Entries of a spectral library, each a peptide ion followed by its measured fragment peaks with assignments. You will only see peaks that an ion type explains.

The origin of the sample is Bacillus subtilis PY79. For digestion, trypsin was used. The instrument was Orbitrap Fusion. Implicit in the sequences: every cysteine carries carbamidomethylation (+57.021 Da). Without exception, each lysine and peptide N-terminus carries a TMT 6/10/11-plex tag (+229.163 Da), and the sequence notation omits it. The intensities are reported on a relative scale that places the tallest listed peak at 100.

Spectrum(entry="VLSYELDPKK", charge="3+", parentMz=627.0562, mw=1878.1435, ions={
    136.076: (10, "imm Y"),
    230.171: (47, "intact tag"),
    301.245: (8, "a1"),
    329.240: (13, "b1"),
    376.277: (25, "y1"),
    442.324: (8, "b2"),
    529.355: (5, "b3"),
    719.425: (2, "y8^2+"),
    821.463: (11, "b5"),
    830.589: (100, "y3"),
    934.542: (5, "b6"),
    945.609: (2, "y4"),
    1049.572: (36, "b7"),
    1550.921: (6, "y9")
})
Posterior probability: 99%

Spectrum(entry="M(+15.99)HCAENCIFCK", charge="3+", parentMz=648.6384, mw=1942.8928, ions={
    110.071: (24, "imm H"),
    120.081: (12, "imm F"),
    133.043: (23, "imm C(cam)"),
    230.170: (68, "intact tag"),
    376.276: (61, "y1"),
    377.206: (9, "b1"),
    450.267: (31, "b2-CH4SO"),
    486.271: (16, "a2"),
    514.266: (36, "b2"),
    519.285: (13, "y2-NH3"),
    536.308: (70, "y2"),
    610.299: (34, "b3-CH4SO"),
    646.303: (34, "a3"),
    674.298: (42, "b3"),
    681.336: (26, "b4-CH4SO"),
    683.377: (100, "y3"),
    717.335: (8, "a4"),
    745.334: (31, "b4"),
    796.461: (17, "y4"),
    810.378: (38, "b5-CH4SO"),
    846.381: (8, "a5"),
    874.377: (34, "b5"),
    924.422: (48, "b6-CH4SO"),
    971.401: (6, "b6-NH3"),
    988.422: (40, "b6"),
    1084.452: (8, "b7-CH4SO"),
    1148.452: (9, "b7")
})
Posterior probability: 99%

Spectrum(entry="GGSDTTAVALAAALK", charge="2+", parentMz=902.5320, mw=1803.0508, ions={
    171.113: (6, "internal AV"),
    230.171: (100, "intact tag"),
    242.151: (4, "internal AVA"),
    256.166: (5, "internal ALA"),
    259.197: (5, "a1"),
    287.193: (7, "b1"),
    327.203: (5, "internal ALAA"),
    344.214: (8, "b2"),
    376.277: (77, "y1"),
    403.251: (6, "a3"),
    431.247: (8, "b3"),
    489.362: (31, "y2"),
    546.274: (79, "b4"),
    560.399: (29, "y3"),
    619.327: (6, "a5"),
    631.436: (24, "y4"),
    647.322: (19, "b5"),
    702.474: (27, "y5"),
    720.375: (17, "a6"),
    730.359: (13, "b6-H2O"),
    748.370: (44, "b6"),
    791.412: (23, "a7"),
    801.396: (28, "b7-H2O"),
    815.558: (16, "y6"),
    819.407: (91, "b7"),
    886.595: (23, "y7"),
    890.480: (16, "a8"),
    918.475: (89, "b8"),
    961.516: (5, "a9"),
    971.502: (5, "b9-H2O"),
    985.662: (9, "y8"),
    989.513: (81, "b9"),
    1056.699: (8, "y9"),
    1074.604: (6, "a10"),
    1102.597: (41, "b10"),
    1173.633: (30, "b11"),
    1244.672: (19, "b12"),
    1258.797: (8, "y11"),
    1315.707: (12, "b13")
})
Posterior probability: 99%

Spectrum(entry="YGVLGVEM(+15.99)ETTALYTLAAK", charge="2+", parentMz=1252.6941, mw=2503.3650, ions={
    136.076: (6, "imm Y"),
    230.170: (100, "intact tag"),
    259.075: (3, "internal EM(+15.99)-H2O"),
    277.086: (5, "internal EM(+15.99)"),
    365.239: (26, "a1"),
    376.277: (51, "y1"),
    393.234: (26, "b1"),
    422.261: (4, "a2"),
    447.314: (42, "y2"),
    450.256: (66, "b2"),
    518.351: (34, "y3"),
    521.329: (57, "a3"),
    549.325: (82, "b3"),
    631.436: (20, "y4"),
    634.415: (9, "a4"),
    662.409: (50, "b4"),
    719.431: (75, "b5"),
    732.484: (28, "y5"),
    790.504: (31, "a6"),
    818.500: (47, "b6"),
    895.547: (29, "y6"),
    919.549: (10, "a7"),
    947.542: (44, "b7"),
    1008.632: (14, "y7"),
    1030.577: (11, "b8-CH4SO"),
    1079.670: (14, "y8"),
    1094.588: (3, "b8"),
    1159.623: (13, "b9-CH4SO"),
    1180.718: (10, "y9"),
    1220.692: (16, "prec-CH4SO^2+"),
    1260.669: (7, "b10-CH4SO"),
    1281.769: (6, "y10"),
    1361.724: (4, "b11-CH4SO"),
    1432.754: (8, "b12-CH4SO"),
    1545.839: (6, "b13-CH4SO")
})
Posterior probability: 99%